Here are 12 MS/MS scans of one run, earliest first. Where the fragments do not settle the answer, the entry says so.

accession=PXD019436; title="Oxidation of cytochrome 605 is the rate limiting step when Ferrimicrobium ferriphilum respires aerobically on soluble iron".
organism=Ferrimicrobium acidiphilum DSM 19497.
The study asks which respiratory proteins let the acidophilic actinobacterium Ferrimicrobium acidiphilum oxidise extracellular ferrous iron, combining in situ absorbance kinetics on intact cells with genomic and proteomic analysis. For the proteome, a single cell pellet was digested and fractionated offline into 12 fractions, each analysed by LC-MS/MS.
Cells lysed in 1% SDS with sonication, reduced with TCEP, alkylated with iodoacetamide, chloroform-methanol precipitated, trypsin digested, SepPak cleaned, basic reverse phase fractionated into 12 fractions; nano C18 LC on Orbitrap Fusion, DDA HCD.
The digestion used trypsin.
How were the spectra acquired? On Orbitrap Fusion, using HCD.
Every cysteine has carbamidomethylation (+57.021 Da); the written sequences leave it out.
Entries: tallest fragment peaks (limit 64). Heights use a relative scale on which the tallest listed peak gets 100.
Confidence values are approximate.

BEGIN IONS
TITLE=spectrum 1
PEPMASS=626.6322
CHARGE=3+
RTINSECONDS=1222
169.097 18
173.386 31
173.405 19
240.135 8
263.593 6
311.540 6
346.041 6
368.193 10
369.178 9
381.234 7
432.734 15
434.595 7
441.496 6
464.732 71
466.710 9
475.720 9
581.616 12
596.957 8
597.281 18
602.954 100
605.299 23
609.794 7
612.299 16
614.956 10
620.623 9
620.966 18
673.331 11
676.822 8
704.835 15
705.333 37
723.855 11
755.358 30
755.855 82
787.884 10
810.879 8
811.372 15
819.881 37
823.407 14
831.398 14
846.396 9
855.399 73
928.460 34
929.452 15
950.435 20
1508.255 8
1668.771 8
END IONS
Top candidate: APAQTGQ[Deamidated]ASHPPM[Oxidation]TPVDR (more likely than not, 70%); else APAQ[Deamidated]TGQASHPPM[Oxidation]TPVDR (less likely, 10%); else other (less likely, 20%)
These differ only in where the modification sits.
Fragment matches for the leading candidate:
169.097: b2
240.135: b3
368.193: b4
432.734: y8-CH4SO++
464.732: y8++
466.710: b10-H2O++
475.720: b10++
602.954: y17+++
605.299: prec-CH4SO+++
612.299: y11++
620.623: prec-H2O+++
620.966: prec-NH3+++
673.331: y13-CH4SO++
676.822: y12++
705.333: y13++
723.855: y14-CH4SO++
755.855: y14++
787.884: y15-CH4SO++
810.879: y15-H2O++
811.372: y15-NH3++
819.881: y15++
823.407: y16-CH4SO++
831.398: y7
846.396: y16-H2O++
855.399: y16++
928.460: y8
950.435: b10

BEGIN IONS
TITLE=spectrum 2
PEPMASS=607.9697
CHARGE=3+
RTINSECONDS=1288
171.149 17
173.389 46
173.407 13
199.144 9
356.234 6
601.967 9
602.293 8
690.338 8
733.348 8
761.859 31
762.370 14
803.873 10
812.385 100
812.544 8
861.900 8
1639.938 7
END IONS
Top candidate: VVTGSTGESGTLSDAERR (about even, 60%); else other (about even, 40%)
Fragment matches:
171.149: a2
199.144: b2
601.967: prec-H2O+++
602.293: prec-NH3+++
733.348: y6
761.859: y15++
803.873: y16-NH3++
812.385: y16++
861.900: y17++

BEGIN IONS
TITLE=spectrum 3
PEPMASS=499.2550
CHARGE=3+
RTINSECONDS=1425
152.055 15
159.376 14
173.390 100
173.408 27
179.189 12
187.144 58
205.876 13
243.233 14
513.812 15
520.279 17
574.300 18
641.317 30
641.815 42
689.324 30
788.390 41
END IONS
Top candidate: TLDQHLVN[Deamidated]AQEAR (highly likely, 85%); else TLDQHLVNAQ[Deamidated]EAR (less likely, 5%)
These differ only in where the modification sits.
PTMs: deamidation on N8
Residues the ladder does not order: T1-L2, D3-L6, A9-R13
Fragment matches for the leading candidate:
187.144: a2
574.300: y5
641.317: y11++
641.815: y11++ 13C
689.324: y6
788.390: y7

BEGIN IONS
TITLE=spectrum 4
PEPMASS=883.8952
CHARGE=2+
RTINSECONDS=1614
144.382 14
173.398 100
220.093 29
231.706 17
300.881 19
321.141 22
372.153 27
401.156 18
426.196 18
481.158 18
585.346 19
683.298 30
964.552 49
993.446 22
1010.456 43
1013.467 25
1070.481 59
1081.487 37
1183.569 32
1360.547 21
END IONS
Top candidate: ADANPDVNNVAYTTTSN (highly likely, 90%)
PTMs: none
Residues the ladder does not order: A1-N4, P5-D6, N8-V10, Y12-T14, S16-N17
Fragment matches:
220.093: y2
321.141: y3
372.153: b4
426.196: internal-NPDV
683.298: b7
993.446: b10-NH3
1010.456: b10
1081.487: b11
1183.569: y11

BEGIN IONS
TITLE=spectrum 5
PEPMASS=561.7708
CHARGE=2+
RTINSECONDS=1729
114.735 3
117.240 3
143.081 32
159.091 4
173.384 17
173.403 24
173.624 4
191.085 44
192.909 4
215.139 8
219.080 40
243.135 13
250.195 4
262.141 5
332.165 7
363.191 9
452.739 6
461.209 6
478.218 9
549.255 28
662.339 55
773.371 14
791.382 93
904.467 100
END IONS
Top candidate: SMIQ[Deamidated]LADTDK (almost certain, 99%)
PTMs: deamidation on Q4
Residues the ladder does not order: S1-M2, D9-K10
Fragment matches:
191.085: a2
215.139: internal-IQ[Deamidated]-CO
219.080: b2
243.135: internal-IQ[Deamidated]
262.141: y2
332.165: b3
363.191: y3
452.739: y8++
461.209: b4
478.218: y4
549.255: y5
662.339: y6
773.371: y7-H2O
791.382: y7
904.467: y8

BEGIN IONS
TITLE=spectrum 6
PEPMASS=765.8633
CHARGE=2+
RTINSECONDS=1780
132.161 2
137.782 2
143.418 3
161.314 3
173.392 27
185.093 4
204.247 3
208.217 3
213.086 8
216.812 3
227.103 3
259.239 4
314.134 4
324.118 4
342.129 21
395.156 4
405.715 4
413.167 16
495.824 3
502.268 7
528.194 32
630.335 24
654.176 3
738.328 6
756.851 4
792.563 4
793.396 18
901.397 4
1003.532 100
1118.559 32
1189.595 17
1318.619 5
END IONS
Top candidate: DPQ[Deamidated]ADPLYGVNNAR (highly likely, 90%)
PTMs: deamidation on Q3
Residues the ladder does not order: D1-P2, P6-L7, G9-R14
Fragment matches:
185.093: a2
213.086: b2
227.103: internal-PQ[Deamidated]
314.134: a3
324.118: b3-H2O
342.129: b3
395.156: b4-H2O
413.167: b4
502.268: y9++
528.194: b5
630.335: y6
738.328: b7
756.851: prec-H2O++
793.396: y7
901.397: b8
1003.532: y9
1118.559: y10
1189.595: y11

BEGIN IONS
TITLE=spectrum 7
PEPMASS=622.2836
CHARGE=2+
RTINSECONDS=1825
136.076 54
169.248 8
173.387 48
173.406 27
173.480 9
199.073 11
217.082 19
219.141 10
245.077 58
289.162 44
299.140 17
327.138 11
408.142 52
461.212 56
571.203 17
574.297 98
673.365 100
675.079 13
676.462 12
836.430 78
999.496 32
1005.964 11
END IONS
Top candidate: N[Deamidated]EYYVLGDNR (almost certain, 98%)
PTMs: deamidation on N1
Residues the ladder does not order: N1-E2, G7-D8, N9-R10
Fragment matches:
136.076: imm Y
217.082: a2
245.077: b2
289.162: y2
408.142: b3
461.212: y4
571.203: b4
574.297: y5
673.365: y6
836.430: y7
999.496: y8

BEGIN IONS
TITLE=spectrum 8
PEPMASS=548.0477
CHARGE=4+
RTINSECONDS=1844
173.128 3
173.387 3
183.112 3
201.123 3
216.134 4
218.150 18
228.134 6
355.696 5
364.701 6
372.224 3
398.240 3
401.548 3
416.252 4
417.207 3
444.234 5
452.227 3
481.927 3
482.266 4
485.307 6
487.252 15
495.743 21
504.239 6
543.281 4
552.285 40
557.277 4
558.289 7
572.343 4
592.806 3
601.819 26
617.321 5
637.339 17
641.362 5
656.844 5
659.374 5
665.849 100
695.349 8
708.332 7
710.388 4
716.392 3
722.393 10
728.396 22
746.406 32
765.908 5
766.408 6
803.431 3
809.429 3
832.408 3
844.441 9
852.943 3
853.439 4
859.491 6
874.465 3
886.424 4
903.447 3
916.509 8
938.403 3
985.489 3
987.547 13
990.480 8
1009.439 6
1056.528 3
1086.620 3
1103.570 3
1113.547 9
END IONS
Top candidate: SKGVLSSSLGAVLSAHHAPGN[Deamidated]AK (almost certain, 98%)
PTMs: deamidation on N21
Residues the ladder does not order: S1-K2, G3-V4, P19-N21, A22-K23
Fragment matches:
201.123: y2-NH3
216.134: b2
218.150: y2
228.134: internal-GAV
364.701: b8-H2O++
372.224: b4
401.548: y12+++
444.234: y14+++
452.227: y9++
481.927: y15+++
482.266: y15+++ 13C
485.307: b5
487.252: y5
495.743: y10++
543.281: y11-H2O++
552.285: y11++
558.289: y6
572.343: b6
592.806: y12-H2O++
601.819: y12++
637.339: y13++
641.362: b7-H2O
656.844: y14-H2O++
659.374: b7
665.849: y14++
695.349: y7
722.393: y15++
728.396: b8-H2O
746.406: b8
765.908: y16++
766.408: y16++ 13C
809.429: y17++
832.408: y8
852.943: y18++
853.439: y18++ 13C
859.491: b9
886.424: y9-NH3
903.447: y9
916.509: b10
987.547: b11
990.480: y10
1086.620: b12
1103.570: y11

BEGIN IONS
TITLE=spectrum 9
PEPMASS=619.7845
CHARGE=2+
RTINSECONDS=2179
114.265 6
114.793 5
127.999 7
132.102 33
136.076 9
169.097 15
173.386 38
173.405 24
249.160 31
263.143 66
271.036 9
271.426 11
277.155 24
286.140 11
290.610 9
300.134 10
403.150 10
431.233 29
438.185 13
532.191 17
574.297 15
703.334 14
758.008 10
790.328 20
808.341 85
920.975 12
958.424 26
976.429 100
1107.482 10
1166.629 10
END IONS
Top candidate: LYEETGDPAML (more likely than not, 75%); else other (less likely, 25%)
Fragment matches:
132.102: y1
136.076: imm Y
169.097: internal-PA
249.160: a2
263.143: y2
277.155: b2
403.150: internal-ETGD
431.233: y4
790.328: b7-H2O
808.341: b7
958.424: b9-H2O
976.429: b9
1107.482: b10

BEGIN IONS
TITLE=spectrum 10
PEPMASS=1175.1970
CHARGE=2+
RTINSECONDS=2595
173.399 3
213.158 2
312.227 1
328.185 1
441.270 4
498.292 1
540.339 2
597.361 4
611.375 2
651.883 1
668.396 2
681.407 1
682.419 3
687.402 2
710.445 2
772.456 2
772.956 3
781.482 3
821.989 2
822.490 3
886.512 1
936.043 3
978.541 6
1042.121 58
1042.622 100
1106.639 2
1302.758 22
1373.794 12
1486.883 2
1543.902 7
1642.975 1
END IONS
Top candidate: DVLARLSVLLDAPVLTNAVNVR isolated at M+1 (about even, 60%); else other (about even, 40%)
Fragment matches:
328.185: b3
668.396: b6
886.512: y8

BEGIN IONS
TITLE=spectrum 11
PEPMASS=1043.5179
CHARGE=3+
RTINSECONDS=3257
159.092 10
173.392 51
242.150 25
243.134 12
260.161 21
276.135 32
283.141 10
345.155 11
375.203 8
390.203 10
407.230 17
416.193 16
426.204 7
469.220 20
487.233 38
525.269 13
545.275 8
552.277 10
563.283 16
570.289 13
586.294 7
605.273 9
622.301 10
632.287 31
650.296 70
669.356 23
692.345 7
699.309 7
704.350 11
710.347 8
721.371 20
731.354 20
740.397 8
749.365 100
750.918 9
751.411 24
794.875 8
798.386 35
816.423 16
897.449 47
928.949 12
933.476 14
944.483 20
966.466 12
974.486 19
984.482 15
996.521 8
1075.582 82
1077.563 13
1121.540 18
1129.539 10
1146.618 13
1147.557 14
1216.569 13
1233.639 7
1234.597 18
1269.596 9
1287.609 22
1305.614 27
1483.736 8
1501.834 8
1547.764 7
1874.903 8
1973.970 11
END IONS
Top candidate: SAWAAYVPGAFPDNVVSYSAPNASTVVFQL (highly likely, 90%)
PTMs: none
Residues the ladder does not order: S1-W3, P8-A10, P12-V16, S17-Y18, P21-V27, Q29-L30
Fragment matches:
159.092: imm W
242.150: y2-H2O
243.134: y2-NH3
260.161: y2
276.135: internal-FQ
283.141: internal-APN
345.155: b3
375.203: internal-VFQ
390.203: y3-NH3
407.230: y3
416.193: b4
469.220: b5-H2O
487.233: b5
525.269: internal-PDNVV
570.289: internal-PNASTV
622.301: a6
632.287: b6-H2O
650.296: b6
721.371: a7
731.354: b7-H2O
749.365: b7
974.486: b10
1075.582: y10
1121.540: b11
1146.618: y11
1233.639: y12
1483.736: y14

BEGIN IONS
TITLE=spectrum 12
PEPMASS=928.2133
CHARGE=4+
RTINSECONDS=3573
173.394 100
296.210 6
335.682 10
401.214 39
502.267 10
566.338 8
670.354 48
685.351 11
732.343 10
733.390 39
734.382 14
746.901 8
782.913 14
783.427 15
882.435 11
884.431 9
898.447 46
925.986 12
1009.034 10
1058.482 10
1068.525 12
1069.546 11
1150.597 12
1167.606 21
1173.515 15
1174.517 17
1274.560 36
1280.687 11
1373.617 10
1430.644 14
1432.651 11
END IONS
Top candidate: GVGEAGTIGSAPAVINAVVDALSDLGVTDCPMPATPER isolated at M+2 (highly likely, 90%)
PTMs: only the fixed ones
Residues the ladder does not order: G1-I8, G9-A13, N16-L25, P31-M32, P33-A34, P36-R38
Fragment matches:
335.682: y6++
401.214: y3
502.267: y4
670.354: y6
685.351: b8
882.435: b11-H2O
898.447: y8
1058.482: y9
1068.525: b13
1167.606: b14
1173.515: y10
1174.517: y10 13C
1274.560: y11
1280.687: b15
1373.617: y12
1430.644: y13